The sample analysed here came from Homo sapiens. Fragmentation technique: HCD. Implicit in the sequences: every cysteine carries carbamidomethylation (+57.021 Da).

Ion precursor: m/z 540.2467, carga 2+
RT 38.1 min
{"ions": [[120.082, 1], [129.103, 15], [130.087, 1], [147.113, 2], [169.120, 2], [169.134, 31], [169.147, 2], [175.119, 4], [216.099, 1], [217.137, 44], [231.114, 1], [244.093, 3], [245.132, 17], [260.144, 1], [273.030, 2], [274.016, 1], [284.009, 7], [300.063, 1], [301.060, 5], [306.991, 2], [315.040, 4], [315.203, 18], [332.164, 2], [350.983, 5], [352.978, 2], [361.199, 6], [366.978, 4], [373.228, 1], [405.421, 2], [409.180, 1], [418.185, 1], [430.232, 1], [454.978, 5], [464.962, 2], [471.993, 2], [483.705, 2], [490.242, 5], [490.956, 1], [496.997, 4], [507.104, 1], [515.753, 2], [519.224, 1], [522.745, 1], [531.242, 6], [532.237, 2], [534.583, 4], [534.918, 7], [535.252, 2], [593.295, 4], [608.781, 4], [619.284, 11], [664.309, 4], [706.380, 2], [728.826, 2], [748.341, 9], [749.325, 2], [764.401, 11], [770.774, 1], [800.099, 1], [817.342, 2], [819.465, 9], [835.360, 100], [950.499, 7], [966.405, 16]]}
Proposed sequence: LMSEEEWR 99%
Modifications: none
Chemical formula: C46H70N12O16S
Monoisotopic mass: 1078.4753 Da
Bonds covered: 7 of 7
From protein: Cyclin-dependent kinases regulatory subunit 2 (CKS2, P33552)
Taxon: Homo sapiens
Residues the ladder does not order: none
Annotated peaks:
y1	175.12
y2	361.20
y3	490.24
y4	619.28
y6	835.36
y6^2+	418.19
y7	966.41
y7^2+	483.71
b2	245.13
b3	332.16
y6-H2O	817.34
y6-H2O^2+	409.18
a2	217.14
prec-H2O^2+	531.24